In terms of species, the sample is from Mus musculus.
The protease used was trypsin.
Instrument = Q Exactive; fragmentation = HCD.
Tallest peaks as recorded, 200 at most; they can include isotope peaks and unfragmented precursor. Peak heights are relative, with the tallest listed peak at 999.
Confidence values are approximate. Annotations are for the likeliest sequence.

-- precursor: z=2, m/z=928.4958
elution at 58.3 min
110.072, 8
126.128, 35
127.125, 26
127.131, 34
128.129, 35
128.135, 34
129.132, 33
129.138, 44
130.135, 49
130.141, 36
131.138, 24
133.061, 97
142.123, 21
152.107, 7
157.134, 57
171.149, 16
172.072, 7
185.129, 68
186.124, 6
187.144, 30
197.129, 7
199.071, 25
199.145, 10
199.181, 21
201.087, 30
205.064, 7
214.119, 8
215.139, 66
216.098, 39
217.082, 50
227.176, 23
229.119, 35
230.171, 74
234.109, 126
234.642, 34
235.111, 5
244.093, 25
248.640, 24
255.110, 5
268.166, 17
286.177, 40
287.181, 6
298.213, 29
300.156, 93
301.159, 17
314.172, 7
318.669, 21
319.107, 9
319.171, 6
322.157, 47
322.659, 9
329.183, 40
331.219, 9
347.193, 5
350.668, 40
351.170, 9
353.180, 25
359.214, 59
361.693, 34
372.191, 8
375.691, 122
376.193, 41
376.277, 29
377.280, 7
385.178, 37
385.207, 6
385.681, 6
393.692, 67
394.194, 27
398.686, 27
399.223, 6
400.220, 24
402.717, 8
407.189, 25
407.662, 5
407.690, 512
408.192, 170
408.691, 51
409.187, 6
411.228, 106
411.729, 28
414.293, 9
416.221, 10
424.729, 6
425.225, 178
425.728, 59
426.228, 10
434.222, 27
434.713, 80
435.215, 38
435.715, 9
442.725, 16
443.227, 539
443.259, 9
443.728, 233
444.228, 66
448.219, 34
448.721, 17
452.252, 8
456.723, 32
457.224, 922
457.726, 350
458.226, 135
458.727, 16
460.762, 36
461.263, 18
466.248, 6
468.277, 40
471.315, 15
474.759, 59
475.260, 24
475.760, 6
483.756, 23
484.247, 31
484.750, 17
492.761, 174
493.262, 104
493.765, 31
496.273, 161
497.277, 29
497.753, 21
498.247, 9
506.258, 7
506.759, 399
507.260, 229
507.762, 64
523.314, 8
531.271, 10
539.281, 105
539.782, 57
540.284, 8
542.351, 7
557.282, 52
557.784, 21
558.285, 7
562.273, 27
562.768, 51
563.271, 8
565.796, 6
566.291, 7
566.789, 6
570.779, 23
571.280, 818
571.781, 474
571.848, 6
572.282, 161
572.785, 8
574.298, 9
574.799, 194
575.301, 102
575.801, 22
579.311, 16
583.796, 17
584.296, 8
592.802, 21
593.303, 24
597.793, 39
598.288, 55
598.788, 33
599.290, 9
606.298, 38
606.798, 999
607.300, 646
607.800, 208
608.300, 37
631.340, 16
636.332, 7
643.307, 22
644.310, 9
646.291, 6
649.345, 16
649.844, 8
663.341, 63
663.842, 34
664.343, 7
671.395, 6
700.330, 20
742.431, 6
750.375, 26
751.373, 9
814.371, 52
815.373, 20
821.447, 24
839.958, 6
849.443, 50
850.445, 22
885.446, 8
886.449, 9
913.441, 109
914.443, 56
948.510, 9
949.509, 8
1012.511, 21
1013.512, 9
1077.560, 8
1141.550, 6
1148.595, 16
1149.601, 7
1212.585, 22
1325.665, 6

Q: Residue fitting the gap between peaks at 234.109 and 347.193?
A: Observed difference: 113.084. Matching residue: leucine or isoleucine (L/I). Residue mass: 113.084.

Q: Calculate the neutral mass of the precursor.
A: Taking the proton mass 1.00728 off the m/z and then multiplying by 2 gives 1854.977 Da.

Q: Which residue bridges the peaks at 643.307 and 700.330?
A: The observed gap, 57.023, agrees with the residue mass of glycine (G), 57.021.

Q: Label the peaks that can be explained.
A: 110.072 immonium H, 126.128 reporter, 127.125 reporter, 127.131 reporter, 128.129 reporter, 128.135 reporter, 129.132 reporter, 129.138 reporter, 130.135 reporter, 130.141 reporter, 131.138 reporter, 133.061 y1+, 157.134 internal AL-CO, 171.149 internal VV-CO, 172.072 internal GN, 185.129 internal AL, 186.124 internal NV-CO, 187.144 internal LT-CO, 197.129 internal LT-H2O, 199.145 internal VV, 199.181 internal LI-CO, 201.087 internal EA, 205.064 internal M[Oxidation]G, 214.119 internal NV, 215.139 internal LT, 216.098 y2-H2O+, 217.082 y2-NH3+, 227.176 internal LI, 229.119 internal VE, 230.171 cleaved tag, 234.109 y2+, 235.111 y2+ isotope, 268.166 internal ALT-H2O, 286.177 internal ALT, 287.181 internal ALT isotope, 298.213 internal ALI, 300.156 internal VEA, 301.159 internal VEA isotope, 314.172 internal EAL, 319.107 internal M[Oxidation]GN, 329.183 y3-H2O+, 331.219 a1+, 347.193 y3+, 359.214 b1+, 399.223 internal VVEA, 400.220 y4-H2O+, 468.277 a2+, 496.273 b2+, 497.277 b2+ isotope, 497.753 b7-H2O++, 498.247 b7-NH3++, 506.759 b7++, 507.260 b7++ isotope, 507.762 b7++ 2nd isotope, 562.273 b8-H2O++, 562.768 b8-NH3++, 563.271 b8-NH3++ isotope, 571.280 b8++, 571.781 b8++ isotope, 572.282 b8++ 2nd isotope, 572.785 b8++ 3rd isotope, 579.311 b3-CH4SO+, 597.793 b9-H2O++, 598.288 b9-NH3++, 598.788 b9-NH3++ isotope, 599.290 b9-NH3++ 2nd isotope, 606.798 b9++, 607.300 b9++ isotope, 607.800 b9++ 2nd isotope, 608.300 b9++ 3rd isotope, 636.332 b4-CH4SO+, 643.307 b3+, 644.310 b3+ isotope, 663.341 b10++, 663.842 b10++ isotope, 664.343 b10++ 2nd isotope, 700.330 b4+, 750.375 b5-CH4SO+, 751.373 b5-CH4SO+ isotope, 814.371 b5+, 815.373 b5+ isotope, 849.443 b6-CH4SO+, 850.445 b6-CH4SO+ isotope, 885.446 a6+, 886.449 a6+ isotope, 913.441 b6+, 914.443 b6+ isotope, 948.510 b7-CH4SO+, 949.509 b7-CH4SO+ isotope, 1012.511 b7+, 1013.512 b7+ isotope, 1077.560 b8-CH4SO+, 1141.550 b8+, 1148.595 b9-CH4SO+, 1149.601 b9-CH4SO+ isotope, 1212.585 b9+, 1325.665 b10+

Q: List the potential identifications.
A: [TMT6plex]-EHM[Oxidation]GNVVEALIALTN (99%)

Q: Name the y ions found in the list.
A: y1, y2 and y3.

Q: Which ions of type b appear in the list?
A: b1, b2, b3, b4, b5, b6, b7, b8, b9 and b10.